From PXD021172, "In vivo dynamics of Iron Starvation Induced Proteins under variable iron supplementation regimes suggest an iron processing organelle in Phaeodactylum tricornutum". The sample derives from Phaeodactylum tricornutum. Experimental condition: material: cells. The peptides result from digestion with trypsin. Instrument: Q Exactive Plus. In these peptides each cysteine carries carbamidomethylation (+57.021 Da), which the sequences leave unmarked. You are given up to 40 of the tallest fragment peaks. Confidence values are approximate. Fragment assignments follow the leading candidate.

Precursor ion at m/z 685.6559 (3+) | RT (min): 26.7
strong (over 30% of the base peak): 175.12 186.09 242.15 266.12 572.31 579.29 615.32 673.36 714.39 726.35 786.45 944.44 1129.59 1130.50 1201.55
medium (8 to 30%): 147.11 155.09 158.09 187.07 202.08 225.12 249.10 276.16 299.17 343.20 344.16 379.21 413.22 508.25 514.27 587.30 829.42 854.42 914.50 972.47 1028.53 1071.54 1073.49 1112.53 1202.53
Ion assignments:
y1+ +R	175.12
y2+ +T	276.16
y3+ +H	413.22
y4+ +T	514.27
y5+ +T	615.32
y6+ +V	714.39
y7+ +D	829.42
y8+ +D	944.44
y9+ +E	1073.49
y10+ +G	1130.50
y11+ +A	1201.55
b2+ +HQ	266.12
b3+ +I	379.21
b4+ +E	508.25
b5+ +A	579.29
b6+ +F	726.35
b7+ +Q	854.42
y1-NH3+	158.09
b2-NH3+	249.10
int GE	187.07
Assignment: HQIEAFQAGEDDVTTHTR
Estimated confidence: almost certain
PTMs: none; Molecular formula: C86H131N27O32; Calculated mass: 2053.9453 Da; Bond coverage: 16 of 17; Species: Phaeodactylum tricornutum; Measured neutral mass: 2053.946 Da; Stretches of unproven order: H1-Q2
Probable second peptide in the scan: LQTNQLTPSAAAR, charge 2, m/z 685.87; its peaks: b2+ 242.15, b3+ 343.20, y6+ 572.31, y7+ 673.36, y9+ 914.50, y11+ 1129.59